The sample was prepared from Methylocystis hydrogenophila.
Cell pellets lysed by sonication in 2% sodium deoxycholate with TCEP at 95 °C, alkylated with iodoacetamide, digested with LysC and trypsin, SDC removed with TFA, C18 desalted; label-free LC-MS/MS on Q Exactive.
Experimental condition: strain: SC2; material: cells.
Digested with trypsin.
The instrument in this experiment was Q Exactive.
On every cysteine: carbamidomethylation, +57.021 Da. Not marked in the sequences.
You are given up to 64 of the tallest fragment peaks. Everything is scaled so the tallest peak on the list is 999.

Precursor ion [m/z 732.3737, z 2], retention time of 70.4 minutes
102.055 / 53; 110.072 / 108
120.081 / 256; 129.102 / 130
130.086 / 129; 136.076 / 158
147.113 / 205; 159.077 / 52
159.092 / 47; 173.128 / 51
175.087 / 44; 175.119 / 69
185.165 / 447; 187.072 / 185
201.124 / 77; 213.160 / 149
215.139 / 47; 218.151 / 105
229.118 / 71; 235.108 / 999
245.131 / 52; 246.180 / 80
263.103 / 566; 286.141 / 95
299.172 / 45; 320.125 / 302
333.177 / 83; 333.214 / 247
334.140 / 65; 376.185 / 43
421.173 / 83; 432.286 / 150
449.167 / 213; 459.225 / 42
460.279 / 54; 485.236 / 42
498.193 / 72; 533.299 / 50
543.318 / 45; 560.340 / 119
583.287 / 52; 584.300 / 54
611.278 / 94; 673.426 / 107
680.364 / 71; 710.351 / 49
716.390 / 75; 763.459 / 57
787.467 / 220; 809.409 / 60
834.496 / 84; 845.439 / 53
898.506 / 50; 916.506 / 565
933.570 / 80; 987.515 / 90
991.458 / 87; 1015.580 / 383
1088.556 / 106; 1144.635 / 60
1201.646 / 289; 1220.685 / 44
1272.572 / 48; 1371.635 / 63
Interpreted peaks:
147.113	y1 +K
246.180	y2 +V
333.214	y3 +S
432.286	y4 +V
560.340	y5 +Q
673.426	y6 +L
787.467	y7 +N
916.506	y8 +E
1015.580	y9 +V
1201.646	y11 +GE
263.103	b2 +DF
320.125	b3 +G
449.167	b4 +E
129.102	y1-H2O
130.086	y1-NH3
543.318	y5-NH3
898.506	y8-H2O
235.108	a2
421.173	a4
159.077	int GE-CO
187.072	int GE
201.124	int EV-CO
229.118	int EV
286.141	int GEV
334.140	int FGE
485.236	int ENLQ
102.055	imm. E
120.081	imm. F
ID: DFGEVENLQVSVK
Confidence in the match: 99%
Modified residues: none
Formula: C64H102N16O23
Monoisotopic mass: 1462.7304 Da
Bonds covered: 11 of 12
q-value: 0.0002
Precursor neutral mass: 1462.733 Da
Order taken from the database: D1-F2